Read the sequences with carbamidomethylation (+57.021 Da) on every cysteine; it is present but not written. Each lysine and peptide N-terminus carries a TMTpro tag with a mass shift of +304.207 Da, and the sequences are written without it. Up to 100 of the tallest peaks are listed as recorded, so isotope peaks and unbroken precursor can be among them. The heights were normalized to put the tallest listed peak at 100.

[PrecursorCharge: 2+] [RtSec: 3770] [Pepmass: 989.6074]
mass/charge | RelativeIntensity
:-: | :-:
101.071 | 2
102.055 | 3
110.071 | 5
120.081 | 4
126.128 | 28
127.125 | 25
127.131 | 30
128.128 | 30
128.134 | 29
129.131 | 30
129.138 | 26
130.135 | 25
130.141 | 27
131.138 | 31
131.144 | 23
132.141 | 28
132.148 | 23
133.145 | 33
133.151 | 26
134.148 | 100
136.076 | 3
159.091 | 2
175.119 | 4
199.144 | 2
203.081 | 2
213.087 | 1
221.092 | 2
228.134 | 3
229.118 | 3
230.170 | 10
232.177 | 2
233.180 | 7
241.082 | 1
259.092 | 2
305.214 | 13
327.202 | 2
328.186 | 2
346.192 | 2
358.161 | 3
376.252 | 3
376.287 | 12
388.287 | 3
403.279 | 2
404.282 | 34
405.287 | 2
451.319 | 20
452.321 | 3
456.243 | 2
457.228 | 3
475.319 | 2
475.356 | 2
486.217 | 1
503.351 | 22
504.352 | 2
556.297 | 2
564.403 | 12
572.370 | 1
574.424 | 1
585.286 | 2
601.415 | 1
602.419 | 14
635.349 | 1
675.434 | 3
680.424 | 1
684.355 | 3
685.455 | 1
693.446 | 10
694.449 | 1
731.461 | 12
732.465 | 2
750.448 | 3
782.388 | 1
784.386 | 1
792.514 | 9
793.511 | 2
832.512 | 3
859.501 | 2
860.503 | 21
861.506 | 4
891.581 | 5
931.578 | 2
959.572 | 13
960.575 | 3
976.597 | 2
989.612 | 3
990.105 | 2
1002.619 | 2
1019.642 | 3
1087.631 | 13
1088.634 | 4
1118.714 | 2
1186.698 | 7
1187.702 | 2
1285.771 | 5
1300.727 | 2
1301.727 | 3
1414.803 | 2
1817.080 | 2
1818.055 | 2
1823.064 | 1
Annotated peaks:
imm(Q) 101.07
imm(E) 102.06
tag reporter 126.13
tag reporter 127.13
tag reporter 127.13
tag reporter 128.13
tag reporter 128.13
tag reporter 129.13
tag reporter 129.14
tag reporter 130.14
tag reporter 130.14
tag reporter 131.14
tag reporter 131.14
tag reporter 132.14
tag reporter 132.15
tag reporter 133.15
tag reporter 133.15
tag reporter 134.15
internal VV 199.14
internal VQ 228.13
internal VE 229.12
internal EE-H2O 241.08
internal EE 259.09
cleaved tag 305.21
internal VQV 327.20
internal VVE 328.19
internal VEE 358.16
a1 376.29
b1 404.28
b1 isotope 405.29
y1 451.32
y1 isotope 452.32
internal EVQV 456.24
internal VVEE 457.23
a2 475.36
internal EEVQ 486.22
b2 503.35
b2 isotope 504.35
y2 564.40
a3 574.42
b3 602.42
y3-H2O 675.43
y3 693.45
y3 isotope 694.45
b4 731.46
b4 isotope 732.47
y4 792.51
y4 isotope 793.51
a5 832.51
b5 860.50
b5 isotope 861.51
y5 891.58
a6 931.58
b6 959.57
b6 isotope 960.58
precursor²⁺ 989.61
precursor²⁺ isotope 990.11
y6-NH3 1002.62
y6 1019.64
b7 1087.63
b7 isotope 1088.63
y7 1118.71
b8 1186.70
b8 isotope 1187.70
b9 1285.77
b10 1414.80
Putative IDs:
1. VVVEEVQVVELK	0.99
Monoisotopic mass: 1977.2007 Da
Precursor mass error: -0.2 ppm
Explained intensity: 90%
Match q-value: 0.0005
Source protein: (E3-independent) E2 ubiquitin-conjugating enzyme (UBE2O, Q9C0C9)
Species: Homo sapiens
Neutral mass: 1977.200 Da
Order not shown by the fragments: none

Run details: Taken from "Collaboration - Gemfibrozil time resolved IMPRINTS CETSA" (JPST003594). Source species: Homo sapiens. The sample: strain: PC3; fraction: 8. Digestion: trypsin. MS instrument: Q Exactive | fragmentation: HCD.